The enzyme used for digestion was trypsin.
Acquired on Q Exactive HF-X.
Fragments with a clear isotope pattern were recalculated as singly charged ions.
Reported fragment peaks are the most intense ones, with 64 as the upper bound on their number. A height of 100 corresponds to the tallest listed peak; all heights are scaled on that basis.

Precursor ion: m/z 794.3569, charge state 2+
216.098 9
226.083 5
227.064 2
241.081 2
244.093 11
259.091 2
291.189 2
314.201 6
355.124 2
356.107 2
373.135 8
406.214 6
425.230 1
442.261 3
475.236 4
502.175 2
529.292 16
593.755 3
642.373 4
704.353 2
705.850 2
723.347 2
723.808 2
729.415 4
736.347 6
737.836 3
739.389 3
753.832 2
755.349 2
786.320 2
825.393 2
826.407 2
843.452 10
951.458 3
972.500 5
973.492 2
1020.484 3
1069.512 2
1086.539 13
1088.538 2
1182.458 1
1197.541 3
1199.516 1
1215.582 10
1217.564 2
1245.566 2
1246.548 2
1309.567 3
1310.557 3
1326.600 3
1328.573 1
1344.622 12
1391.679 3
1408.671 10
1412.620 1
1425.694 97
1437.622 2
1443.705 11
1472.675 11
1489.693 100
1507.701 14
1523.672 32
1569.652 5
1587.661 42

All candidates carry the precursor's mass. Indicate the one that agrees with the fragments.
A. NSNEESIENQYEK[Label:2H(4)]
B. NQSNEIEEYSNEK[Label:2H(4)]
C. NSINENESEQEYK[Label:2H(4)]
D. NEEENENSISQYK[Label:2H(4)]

D
Compare the matched b and y ions: 0 for A, 0 for B, 1 for C and 13 for D.

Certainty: 99%
Assigned peaks:
- 216.098: a2
- 226.083: b2-H2O
- 227.064: b2-NH3
- 244.093: b2
- 314.201: y2
- 355.124: b3-H2O
- 356.107: b3-NH3
- 373.135: b3
- 425.230: y3-NH3
- 442.261: y3
- 502.175: b4
- 529.292: y4
- 642.373: y5
- 729.415: y6
- 843.452: y7
- 972.500: y8
- 1069.512: y9-NH3
- 1086.539: y9
- 1215.582: y10
- 1326.600: y11-H2O
- 1344.622: y11